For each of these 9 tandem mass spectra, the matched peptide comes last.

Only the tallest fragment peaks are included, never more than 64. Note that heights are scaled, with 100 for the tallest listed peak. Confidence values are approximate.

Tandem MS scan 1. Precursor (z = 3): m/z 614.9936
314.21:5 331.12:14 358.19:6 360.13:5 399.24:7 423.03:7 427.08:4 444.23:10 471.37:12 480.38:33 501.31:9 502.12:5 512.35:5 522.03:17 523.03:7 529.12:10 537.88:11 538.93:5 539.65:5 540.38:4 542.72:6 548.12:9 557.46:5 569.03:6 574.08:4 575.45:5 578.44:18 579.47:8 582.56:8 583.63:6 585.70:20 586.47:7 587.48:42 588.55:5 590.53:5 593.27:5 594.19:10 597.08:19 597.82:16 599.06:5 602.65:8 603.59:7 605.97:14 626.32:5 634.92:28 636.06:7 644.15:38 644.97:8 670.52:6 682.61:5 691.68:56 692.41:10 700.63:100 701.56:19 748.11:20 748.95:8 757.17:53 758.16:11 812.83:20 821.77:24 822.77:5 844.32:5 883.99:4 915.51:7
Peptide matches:
#1 SNEILIVDDEDRIRR: confident, 99%
Elemental formula: C76H131N25O28 | Error: -0.3 ppm | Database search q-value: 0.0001
Fragment annotation: 331.12 y2 or b3 | 444.23 y3 or b4 | 471.37 y7-18(2+) | 480.38 y7(2+) | 537.88 y8(2+) | 548.12 y13(3+) | 578.44 y9-18(2+) | 587.48 y9(2+) | 634.92 y10-18(2+) | 644.15 y10(2+) | 670.52 b6 | 700.63 y11(2+) or b12(2+) | 748.11 b13-18(2+) or y12-18(2+) | 757.17 y12(2+) or b13(2+) | 821.77 y13(2+) | 844.32 y6

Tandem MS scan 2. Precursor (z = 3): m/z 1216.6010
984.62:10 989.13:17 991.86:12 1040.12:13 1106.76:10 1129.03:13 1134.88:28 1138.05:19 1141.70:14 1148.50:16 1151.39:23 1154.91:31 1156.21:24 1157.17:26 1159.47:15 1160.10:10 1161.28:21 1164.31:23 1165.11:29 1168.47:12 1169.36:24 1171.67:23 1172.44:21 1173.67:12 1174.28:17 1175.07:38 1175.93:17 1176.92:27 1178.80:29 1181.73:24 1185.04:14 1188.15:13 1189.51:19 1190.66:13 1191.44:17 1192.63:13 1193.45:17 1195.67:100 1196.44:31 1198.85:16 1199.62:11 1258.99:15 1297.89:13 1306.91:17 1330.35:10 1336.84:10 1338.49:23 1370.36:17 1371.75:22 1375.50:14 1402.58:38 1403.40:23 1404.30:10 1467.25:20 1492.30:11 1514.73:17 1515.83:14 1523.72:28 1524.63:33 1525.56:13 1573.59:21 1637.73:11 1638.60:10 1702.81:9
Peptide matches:
#1 M[+15.9949]VKEVLEGAGLDQAITYSLVSKEDATAFSM[+15.9949]QQR: fairly confident, 90%
Elemental formula: C156H255N41O55S2 | Error: -1.3 ppm | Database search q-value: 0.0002
Fragment annotation: 984.62 y8 | 989.13 y17(2+) | 1175.07 b22(2+) | 1195.67 y21(2+) | 1338.49 y24(2+) | 1402.58 y26(2+) | 1492.30 b28(2+) | 1514.73 y13 | 1515.83 y13 iso1

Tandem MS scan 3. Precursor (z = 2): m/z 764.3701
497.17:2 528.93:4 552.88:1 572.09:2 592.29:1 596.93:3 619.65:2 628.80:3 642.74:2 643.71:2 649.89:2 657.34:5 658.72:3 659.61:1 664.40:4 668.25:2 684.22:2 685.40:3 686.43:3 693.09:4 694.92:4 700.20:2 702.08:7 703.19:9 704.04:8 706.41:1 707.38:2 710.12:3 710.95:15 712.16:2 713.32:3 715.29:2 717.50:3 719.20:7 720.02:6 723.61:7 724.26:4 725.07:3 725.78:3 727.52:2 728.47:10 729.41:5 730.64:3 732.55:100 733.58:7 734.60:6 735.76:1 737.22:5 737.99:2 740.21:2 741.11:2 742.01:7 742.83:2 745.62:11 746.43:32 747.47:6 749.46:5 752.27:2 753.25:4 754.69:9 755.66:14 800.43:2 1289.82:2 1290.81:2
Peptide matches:
#1 AAEAENVDM[+15.9949]RLHR: fairly confident, 90%
Elemental formula: C61H102N22O22S | Error: -0.2 ppm | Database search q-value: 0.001 | Protein: Translation initiation factor IF-2 (infB, P65133) | Residues: 575-587
Fragment annotation: 528.93 y8(2+) | 657.34 a7 | 685.40 b7 | 728.47 y5 | 729.41 y5 iso1 | 755.66 prec-18(2+) | 800.43 b8

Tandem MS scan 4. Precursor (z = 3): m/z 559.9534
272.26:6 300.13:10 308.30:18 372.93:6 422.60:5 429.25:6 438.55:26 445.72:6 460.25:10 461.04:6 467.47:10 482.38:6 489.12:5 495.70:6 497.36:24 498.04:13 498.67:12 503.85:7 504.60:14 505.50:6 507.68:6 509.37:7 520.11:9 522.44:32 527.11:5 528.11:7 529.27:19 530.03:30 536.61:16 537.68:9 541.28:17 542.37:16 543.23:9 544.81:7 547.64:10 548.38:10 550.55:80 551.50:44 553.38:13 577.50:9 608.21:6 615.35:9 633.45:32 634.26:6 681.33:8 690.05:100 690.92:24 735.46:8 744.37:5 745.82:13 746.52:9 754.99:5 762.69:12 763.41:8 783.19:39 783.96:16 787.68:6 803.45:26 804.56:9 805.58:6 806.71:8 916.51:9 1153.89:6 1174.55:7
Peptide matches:
#1 LGEPKYDLEESKNR: confident, 99%
Elemental formula: C72H116N20O26 | Error: +0.8 ppm | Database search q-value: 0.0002 | Protein: DNA-directed RNA polymerase subunit beta (rpoB, Q932F8) | Residues: 71-84
Fragment annotation: 300.13 b3 | 438.55 y7(2+) | 504.60 y4 | 505.50 y4 iso1 | 522.44 y13(3+) | 577.50 y9(2+) | 633.45 y5 | 634.26 y5 iso1 | 690.05 y11(2+) | 762.69 y6 | 783.19 y13(2+) | 803.45 b7 | 804.56 b7 iso1 | 916.51 b8 | 1153.89 y9 | 1174.55 b10

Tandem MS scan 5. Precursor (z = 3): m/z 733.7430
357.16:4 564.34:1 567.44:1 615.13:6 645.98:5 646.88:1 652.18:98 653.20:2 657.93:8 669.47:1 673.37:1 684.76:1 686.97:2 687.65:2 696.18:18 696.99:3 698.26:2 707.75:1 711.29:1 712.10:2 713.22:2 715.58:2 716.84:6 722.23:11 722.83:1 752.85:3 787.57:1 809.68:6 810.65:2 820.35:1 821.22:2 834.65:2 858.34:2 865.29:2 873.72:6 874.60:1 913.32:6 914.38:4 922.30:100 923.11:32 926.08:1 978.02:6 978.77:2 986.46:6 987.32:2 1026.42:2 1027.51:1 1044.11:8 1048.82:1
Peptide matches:
#1 LDQPQNISIDKINQFLKGK: fairly confident, 90%
Elemental formula: C98H163N27O30 | Error: +0.6 ppm | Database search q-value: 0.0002
Fragment annotation: 357.16 b3 | 652.18 y11(2+) | 834.65 y7 | 873.72 y15(2+) | 922.30 y16(2+)

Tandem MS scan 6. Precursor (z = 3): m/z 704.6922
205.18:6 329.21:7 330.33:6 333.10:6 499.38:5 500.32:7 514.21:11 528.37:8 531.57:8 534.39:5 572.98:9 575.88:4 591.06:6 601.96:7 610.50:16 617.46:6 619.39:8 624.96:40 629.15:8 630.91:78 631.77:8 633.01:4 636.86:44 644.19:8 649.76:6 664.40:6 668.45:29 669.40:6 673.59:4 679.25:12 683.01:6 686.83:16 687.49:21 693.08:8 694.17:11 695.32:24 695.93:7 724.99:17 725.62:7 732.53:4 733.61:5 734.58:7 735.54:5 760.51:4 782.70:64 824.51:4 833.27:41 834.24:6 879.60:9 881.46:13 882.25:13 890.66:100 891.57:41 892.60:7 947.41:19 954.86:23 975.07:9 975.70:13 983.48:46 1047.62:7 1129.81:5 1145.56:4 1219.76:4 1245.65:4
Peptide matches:
#1 FGQDTDIANTVAFLASDKAK: confident, 99%
Elemental formula: C93H146N24O32 | Error: +0.6 ppm | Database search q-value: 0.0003 | Protein: 3-oxoacyl-[acyl-carrier-protein] reductase FabG (fabG, P0A0H9) | Residues: 212-231
Fragment annotation: 205.18 b2 | 329.21 y3-17 | 333.10 b3 | 572.98 b11-18(2+) | 575.88 y11(2+) | 617.46 b12(2+) | 619.39 y6 | 636.86 y18(3+) | 664.40 b6 | 668.45 y13(2+) | 724.99 y14(2+) | 732.53 y7 | 782.70 y15(2+) | 833.27 y16(2+) | 879.60 y8 | 881.46 y17-18(2+) | 890.66 y17(2+) | 954.86 y18(2+) | 983.48 b19(2+) or y19(2+) | 1145.56 b11-17

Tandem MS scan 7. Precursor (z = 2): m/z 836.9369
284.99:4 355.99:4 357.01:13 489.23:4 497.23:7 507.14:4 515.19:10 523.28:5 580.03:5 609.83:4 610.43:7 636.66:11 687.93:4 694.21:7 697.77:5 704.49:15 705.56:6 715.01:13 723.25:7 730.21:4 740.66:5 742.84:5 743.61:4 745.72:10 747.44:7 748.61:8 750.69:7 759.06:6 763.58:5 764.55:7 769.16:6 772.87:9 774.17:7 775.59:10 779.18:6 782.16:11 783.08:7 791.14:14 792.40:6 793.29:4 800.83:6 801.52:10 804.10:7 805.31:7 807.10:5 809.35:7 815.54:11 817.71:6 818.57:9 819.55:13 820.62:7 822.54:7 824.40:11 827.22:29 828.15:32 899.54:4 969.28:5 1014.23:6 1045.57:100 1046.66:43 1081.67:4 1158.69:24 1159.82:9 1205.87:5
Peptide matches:
#1 GTQDILPEDSKKWR: confident, 99%
Elemental formula: C73H117N21O24 | Error: +0.7 ppm | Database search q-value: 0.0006
Fragment annotation: 489.23 y3 | 497.23 b5-18 | 515.19 b5 | 523.28 y8(2+) | 610.43 b6-18 | 636.66 y10(2+) | 704.49 y5 | 705.56 y5 iso1 | 801.52 y6-18 | 819.55 y6 | 820.62 y6 iso1 | 828.15 prec-18(2+) | 1045.57 y8 | 1046.66 y8 iso1 | 1158.69 y9 | 1159.82 y9 iso1

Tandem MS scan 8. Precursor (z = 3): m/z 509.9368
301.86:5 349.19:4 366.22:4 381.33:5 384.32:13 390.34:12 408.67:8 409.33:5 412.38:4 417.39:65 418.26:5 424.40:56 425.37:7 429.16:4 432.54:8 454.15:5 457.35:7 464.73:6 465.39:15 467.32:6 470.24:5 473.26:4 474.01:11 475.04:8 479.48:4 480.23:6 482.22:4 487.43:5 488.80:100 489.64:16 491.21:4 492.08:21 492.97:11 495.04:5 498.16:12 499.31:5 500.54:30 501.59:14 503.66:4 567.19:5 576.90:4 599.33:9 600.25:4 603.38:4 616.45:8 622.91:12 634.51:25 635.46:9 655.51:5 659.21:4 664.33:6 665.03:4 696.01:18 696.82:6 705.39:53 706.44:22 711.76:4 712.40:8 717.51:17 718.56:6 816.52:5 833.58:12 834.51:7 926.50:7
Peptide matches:
#1 HM[+15.9949]AQDIVDLVSKR: fairly confident, 90%
Elemental formula: C64H110N20O21S | Error: +0.7 ppm | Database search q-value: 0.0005 | Protein: Aerobic glycerol-3-phosphate dehydrogenase (glpD, Q99UH2) | Residues: 381-393
Fragment annotation: 390.34 y3 | 465.39 y8(2+) | 599.33 b5 | 600.25 b5 iso1 | 696.01 y12(2+) | 712.40 b6 | 717.51 y6 | 718.56 y6 iso1 | 816.52 y7 | 926.50 b8

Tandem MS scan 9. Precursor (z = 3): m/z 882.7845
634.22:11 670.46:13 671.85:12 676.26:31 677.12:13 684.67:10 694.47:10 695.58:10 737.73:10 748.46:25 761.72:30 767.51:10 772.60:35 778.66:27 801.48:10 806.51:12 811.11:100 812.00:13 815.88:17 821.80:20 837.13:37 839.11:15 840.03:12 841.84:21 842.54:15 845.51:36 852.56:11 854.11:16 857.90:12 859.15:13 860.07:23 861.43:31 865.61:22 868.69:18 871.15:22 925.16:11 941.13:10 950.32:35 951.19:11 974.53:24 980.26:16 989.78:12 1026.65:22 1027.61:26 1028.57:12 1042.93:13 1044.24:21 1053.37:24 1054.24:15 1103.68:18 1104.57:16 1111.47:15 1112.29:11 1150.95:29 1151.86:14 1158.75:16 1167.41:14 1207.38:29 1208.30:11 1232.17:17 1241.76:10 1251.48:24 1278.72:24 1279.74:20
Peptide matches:
#1 IAELDKQIDHDQHELLNASELSK: confident, 99%
Elemental formula: C113H184N32O41 | Error: +0.8 ppm | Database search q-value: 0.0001
Fragment annotation: 670.46 b6 | 748.46 y7 | 772.60 b13(2+) | 811.11 y14(2+) | 837.13 b14(2+) | 845.51 y22(3+) | 861.43 y8 | 868.69 y15(2+) | 925.16 y16(2+) | 950.32 b16(2+) | 974.53 y9 | 1026.65 b9 | 1053.37 y18(2+) | 1103.68 y10 | 1104.57 y10 iso1 | 1167.41 y20(2+) | 1207.38 b21(2+) | 1278.72 b11 | 1279.74 b11 iso1

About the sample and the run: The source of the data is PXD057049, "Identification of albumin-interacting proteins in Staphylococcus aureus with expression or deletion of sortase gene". The material is from Staphylococcus aureus. Recorded for this sample: genotype: wild type; treatment: albumin bait; extract: albumin pull-down. Protease used: trypsin. MS/MS on LTQ Orbitrap Elite, fragmentation by CID. Low-resolution MS/MS; allow 0.5 m/z on fragment masses.